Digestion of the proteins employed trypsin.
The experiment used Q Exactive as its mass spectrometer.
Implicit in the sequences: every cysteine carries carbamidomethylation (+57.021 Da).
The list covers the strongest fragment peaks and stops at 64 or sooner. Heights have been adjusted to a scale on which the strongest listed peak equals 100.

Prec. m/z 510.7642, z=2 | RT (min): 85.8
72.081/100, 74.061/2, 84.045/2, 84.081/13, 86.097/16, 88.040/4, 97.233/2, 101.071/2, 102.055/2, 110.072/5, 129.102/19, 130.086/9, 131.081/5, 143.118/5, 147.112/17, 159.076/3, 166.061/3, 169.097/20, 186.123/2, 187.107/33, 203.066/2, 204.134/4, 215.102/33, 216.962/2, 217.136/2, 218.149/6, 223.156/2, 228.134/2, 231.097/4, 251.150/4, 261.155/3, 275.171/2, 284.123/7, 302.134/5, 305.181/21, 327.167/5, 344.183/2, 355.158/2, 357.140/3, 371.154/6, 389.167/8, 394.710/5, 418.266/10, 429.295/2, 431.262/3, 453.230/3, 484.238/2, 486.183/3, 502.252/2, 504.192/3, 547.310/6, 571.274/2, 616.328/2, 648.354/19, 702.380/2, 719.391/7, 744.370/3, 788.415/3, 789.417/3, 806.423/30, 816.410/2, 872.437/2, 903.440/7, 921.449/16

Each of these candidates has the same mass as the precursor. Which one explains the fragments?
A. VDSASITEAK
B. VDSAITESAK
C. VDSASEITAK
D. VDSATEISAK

Select D (VDSATEISAK).

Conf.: near certain, 99%
Peak annotations: 72.081 -> Imm-V, 74.061 -> Imm-T, 84.045 -> Imm-E-H2O, 84.081 -> Imm-K-NH3, 86.097 -> Imm-L/I, 88.040 -> Imm-D, 102.055 -> Imm-E, 129.102 -> y1-H2O+, 130.086 -> y1-NH3+, 131.081 -> internal SA-CO, 147.112 -> y1+, 159.076 -> internal SA, 187.107 -> a2+, 203.066 -> internal DS, 215.102 -> b2+, 218.149 -> y2+, 231.097 -> internal TE, 284.123 -> b3-H2O+, 302.134 -> b3+, 305.181 -> y3+, 344.183 -> internal TEI, 355.158 -> b4-H2O+, 389.167 -> internal SATE, 394.710 -> y8-H2O++, 418.266 -> y4+, 502.252 -> parent-NH3++, 547.310 -> y5+, 648.354 -> y6+, 719.391 -> y7+, 788.415 -> y8-H2O+, 789.417 -> y8-H2O+ iso1, 806.423 -> y8+, 903.440 -> y9-H2O+, 921.449 -> y9+